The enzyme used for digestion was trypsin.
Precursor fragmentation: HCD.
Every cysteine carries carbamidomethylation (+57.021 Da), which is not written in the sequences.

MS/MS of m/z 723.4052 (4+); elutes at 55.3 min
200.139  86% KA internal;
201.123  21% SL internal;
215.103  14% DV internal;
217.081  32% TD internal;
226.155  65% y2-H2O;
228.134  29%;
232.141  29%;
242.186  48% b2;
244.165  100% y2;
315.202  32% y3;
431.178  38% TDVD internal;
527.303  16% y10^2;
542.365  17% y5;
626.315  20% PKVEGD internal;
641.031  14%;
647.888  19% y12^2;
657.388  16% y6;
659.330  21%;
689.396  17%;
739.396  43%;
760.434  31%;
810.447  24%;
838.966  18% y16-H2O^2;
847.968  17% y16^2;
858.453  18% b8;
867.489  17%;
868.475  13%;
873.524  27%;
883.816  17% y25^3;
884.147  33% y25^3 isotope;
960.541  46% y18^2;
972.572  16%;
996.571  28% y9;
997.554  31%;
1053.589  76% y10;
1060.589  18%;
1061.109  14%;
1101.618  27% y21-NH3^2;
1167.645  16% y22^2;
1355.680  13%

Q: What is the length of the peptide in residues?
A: 27 amino acid residues.

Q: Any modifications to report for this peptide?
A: None to report.

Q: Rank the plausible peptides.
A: LKTDVDVSLPKVEGDLKGPEIDVKAPK
Chance of being right: 0.99

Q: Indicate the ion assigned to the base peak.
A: What appears at m/z 244.165 is y2, namely the last 2 residues (PK), charge 1+.

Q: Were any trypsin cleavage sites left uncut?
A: The peptide has 4, after K2, K11, K17 and K24.

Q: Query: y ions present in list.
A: y2, y3, y5, y6, y9, y10, y12, y16, y18, y22 and y25.